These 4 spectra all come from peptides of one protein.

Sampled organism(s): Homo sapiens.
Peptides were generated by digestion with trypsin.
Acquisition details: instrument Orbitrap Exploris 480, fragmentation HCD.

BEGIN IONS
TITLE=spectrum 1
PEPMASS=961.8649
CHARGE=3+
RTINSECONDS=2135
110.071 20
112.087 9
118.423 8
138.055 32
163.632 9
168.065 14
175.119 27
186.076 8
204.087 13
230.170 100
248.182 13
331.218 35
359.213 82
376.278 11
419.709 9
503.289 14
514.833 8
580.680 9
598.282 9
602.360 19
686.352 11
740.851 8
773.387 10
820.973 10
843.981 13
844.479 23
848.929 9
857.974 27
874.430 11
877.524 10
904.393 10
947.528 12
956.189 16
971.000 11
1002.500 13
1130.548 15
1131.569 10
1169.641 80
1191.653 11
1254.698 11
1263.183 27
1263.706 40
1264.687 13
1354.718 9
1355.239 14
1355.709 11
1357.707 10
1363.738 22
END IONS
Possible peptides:
#1 (+229.16)-EPTESTQQLNK(+229.16)PEVLEVTLNR 99%
Labelled peaks: 112.087 Imm-R-NH3, 175.119 y1, 230.170 tag ion, 331.218 a1, 359.213 b1, 503.289 y4, 602.360 y5, 686.352 b4, 773.387 b5, 820.973 y12^2+, 844.479 y7, 857.974 b11^2+, 874.430 b6, 877.524 y13^2+, 956.189 p-NH3^3+, 1002.500 b7, 1130.548 b8, 1169.641 y10, 1254.698 y20-NH3^2+, 1263.183 y20^2+, 1355.239 b20^2+

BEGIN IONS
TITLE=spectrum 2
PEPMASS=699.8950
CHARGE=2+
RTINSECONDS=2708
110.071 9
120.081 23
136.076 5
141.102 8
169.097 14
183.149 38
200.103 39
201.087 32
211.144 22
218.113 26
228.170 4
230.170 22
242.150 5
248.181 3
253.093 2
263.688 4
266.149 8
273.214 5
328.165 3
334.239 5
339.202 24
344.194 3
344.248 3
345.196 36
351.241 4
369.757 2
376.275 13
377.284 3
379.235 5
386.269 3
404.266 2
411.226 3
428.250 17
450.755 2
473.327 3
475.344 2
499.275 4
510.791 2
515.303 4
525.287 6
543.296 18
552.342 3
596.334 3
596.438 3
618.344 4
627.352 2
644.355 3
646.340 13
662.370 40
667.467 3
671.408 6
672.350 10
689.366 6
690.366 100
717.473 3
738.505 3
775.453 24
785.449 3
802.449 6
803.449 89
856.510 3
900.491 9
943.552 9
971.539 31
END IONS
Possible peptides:
#1 (+229.16)-DPTFIPAPIQA 99%
Labelled peaks: 120.081 Imm-F, 141.102 internal PA-CO, 169.097 internal PA, 183.149 internal IP-CO, 200.103 y2-H2O, 201.087 y2-NH3, 211.144 internal IP, 218.113 y2, 230.170 tag ion, 242.150 internal IQ, 266.149 internal PAP, 339.202 internal PIQ, 345.196 b1, 379.235 internal IPAP, 411.226 y4-NH3, 428.250 y4, 515.303 a3, 525.287 b3-H2O, 543.296 b3, 596.334 y6, 627.352 internal PTFIPA, 662.370 a4, 672.350 b4-H2O, 690.366 b4, 775.453 a5, 803.449 b5, 971.539 b7

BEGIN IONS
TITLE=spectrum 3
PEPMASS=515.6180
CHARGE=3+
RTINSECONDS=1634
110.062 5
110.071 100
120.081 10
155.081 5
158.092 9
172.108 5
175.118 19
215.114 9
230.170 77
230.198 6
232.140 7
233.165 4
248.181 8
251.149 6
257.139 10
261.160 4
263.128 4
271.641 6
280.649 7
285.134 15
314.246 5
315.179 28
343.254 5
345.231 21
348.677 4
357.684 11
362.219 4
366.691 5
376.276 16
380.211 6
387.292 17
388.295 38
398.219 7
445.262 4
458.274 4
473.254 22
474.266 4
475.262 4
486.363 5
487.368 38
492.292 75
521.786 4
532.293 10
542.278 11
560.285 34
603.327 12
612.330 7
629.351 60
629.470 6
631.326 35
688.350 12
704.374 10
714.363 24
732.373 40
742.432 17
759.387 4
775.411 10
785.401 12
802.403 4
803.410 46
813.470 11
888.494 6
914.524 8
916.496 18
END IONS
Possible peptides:
#1 (+229.16)-DQSATALHFLGR 99%
Labelled peaks: 110.071 Imm-H, 120.081 Imm-F, 158.092 y1-NH3, 175.118 y1, 215.114 y2-NH3, 230.170 tag ion, 232.140 y2, 233.165 internal FL-CO, 251.149 internal LH, 257.139 internal HF-CO, 261.160 internal FL, 285.134 internal HF, 315.179 y5^2+, 398.219 internal LHF, 445.262 a2, 473.254 b2, 475.262 y4-NH3, 492.292 y4, 532.293 a3, 542.278 b3-H2O, 560.285 b3, 603.327 a4, 612.330 y5-NH3, 629.351 y5, 631.326 b4, 704.374 a5, 714.363 b5-H2O, 732.373 b5, 742.432 y6, 775.411 a6, 785.401 b6-H2O, 803.410 b6, 813.470 y7, 888.494 a7, 914.524 y8, 916.496 b7

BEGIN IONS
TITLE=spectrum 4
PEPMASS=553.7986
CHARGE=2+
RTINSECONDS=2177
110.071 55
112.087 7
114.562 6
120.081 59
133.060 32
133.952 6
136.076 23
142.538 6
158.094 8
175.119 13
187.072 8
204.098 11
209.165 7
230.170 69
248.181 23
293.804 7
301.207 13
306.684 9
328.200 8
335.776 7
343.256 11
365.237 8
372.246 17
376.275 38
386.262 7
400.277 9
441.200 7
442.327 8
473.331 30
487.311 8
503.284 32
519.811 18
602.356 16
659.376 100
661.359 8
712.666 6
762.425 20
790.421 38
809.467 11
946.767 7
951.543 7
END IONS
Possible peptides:
#1 (+229.16)-AAMVGMLAN 99%
Labelled peaks: 133.060 y1, 187.072 y2-NH3, 204.098 y2, 230.170 tag ion, 301.207 b1, 372.246 b2, 503.284 b3, 602.356 b4, 659.376 b5, 762.425 a6, 790.421 b6

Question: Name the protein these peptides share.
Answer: Angiotensinogen (AGT, P01019).

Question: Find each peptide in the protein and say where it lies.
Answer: DPTFIPAPIQA (55-65), AAMVGMLAN (94-102), EPTESTQQLNKPEVLEVTLNR (429-449), DQSATALHFLGR (457-468).

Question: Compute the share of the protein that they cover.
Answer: Coverage: 53 of 476 residues, 11%.